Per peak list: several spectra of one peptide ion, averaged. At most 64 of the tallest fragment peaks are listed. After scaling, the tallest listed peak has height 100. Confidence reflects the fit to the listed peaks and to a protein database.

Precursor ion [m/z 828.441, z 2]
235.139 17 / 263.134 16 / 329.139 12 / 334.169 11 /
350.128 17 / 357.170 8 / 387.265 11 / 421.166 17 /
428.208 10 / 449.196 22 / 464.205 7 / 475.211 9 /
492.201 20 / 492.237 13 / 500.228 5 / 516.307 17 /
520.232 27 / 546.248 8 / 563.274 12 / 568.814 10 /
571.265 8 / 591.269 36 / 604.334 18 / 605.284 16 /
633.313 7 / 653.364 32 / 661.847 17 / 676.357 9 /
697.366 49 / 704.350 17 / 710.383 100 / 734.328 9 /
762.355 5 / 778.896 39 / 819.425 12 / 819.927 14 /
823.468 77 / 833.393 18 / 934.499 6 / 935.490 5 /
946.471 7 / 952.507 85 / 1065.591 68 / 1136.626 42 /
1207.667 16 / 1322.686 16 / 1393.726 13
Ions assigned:
235.14,a2
263.13,b2
329.14,int ADAA
334.17,b3
350.13,int YAD
387.27,y3
421.17,int YADA
449.20,b4
492.24,a5
516.31,y4
520.23,b5
563.27,a6
568.81,y10++
591.27,b6
604.33,y11++
653.36,y5
661.85,y12++
676.36,a7
697.37,y13++
704.35,b7
710.38,y6
778.90,y14++
819.43,p-H2O++
819.93,p-H2O++ 13C
823.47,y7
833.39,b8
934.50,y8-H2O
935.49,y8-H2O 13C
946.47,b9
952.51,y8
1065.59,y9
1136.63,y10
1207.67,y11
1322.69,y12
1393.73,y13
Assignment: VYADAALELGHELVR - 99%
Formula: C74H118N20O23
Monoisotopic mass: 1654.8679 Da
Matched intensity: 89%

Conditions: Sample organism: Zea mays. The peptide ions were fragmented by CID.